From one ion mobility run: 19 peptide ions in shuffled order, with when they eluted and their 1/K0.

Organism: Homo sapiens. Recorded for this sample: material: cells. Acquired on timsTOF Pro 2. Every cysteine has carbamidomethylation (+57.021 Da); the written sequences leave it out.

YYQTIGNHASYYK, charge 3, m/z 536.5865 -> 1/K0 0.797, RT 46.5 min
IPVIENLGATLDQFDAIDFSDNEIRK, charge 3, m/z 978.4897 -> 1/K0 1.120, RT 110.4 min
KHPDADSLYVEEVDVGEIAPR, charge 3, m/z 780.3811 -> 1/K0 0.900, RT 82.0 min
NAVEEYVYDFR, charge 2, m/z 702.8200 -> 1/K0 0.969, RT 85.9 min
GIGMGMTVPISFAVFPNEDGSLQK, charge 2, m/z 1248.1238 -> 1/K0 1.296, RT 109.5 min
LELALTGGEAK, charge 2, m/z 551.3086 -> 1/K0 0.856, RT 62.5 min
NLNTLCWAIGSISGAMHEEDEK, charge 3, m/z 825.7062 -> 1/K0 1.001, RT 104.4 min
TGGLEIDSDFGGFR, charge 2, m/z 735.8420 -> 1/K0 0.961, RT 89.5 min
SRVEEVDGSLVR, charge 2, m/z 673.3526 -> 1/K0 0.931, RT 46.1 min
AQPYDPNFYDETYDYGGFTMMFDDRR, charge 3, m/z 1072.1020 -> 1/K0 1.025, RT 105.4 min
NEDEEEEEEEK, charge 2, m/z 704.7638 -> 1/K0 0.929, RT 12.4 min
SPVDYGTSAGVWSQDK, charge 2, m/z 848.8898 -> 1/K0 1.055, RT 67.6 min
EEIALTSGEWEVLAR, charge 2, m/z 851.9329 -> 1/K0 1.071, RT 96.4 min
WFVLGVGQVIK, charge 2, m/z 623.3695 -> 1/K0 0.923, RT 99.2 min
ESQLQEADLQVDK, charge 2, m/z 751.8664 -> 1/K0 0.982, RT 57.6 min
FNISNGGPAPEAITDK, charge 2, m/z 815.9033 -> 1/K0 0.998, RT 68.3 min
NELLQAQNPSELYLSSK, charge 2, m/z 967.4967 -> 1/K0 1.135, RT 83.7 min
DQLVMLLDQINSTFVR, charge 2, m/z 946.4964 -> 1/K0 1.114, RT 114.6 min
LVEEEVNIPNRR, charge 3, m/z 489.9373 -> 1/K0 0.782, RT 50.9 min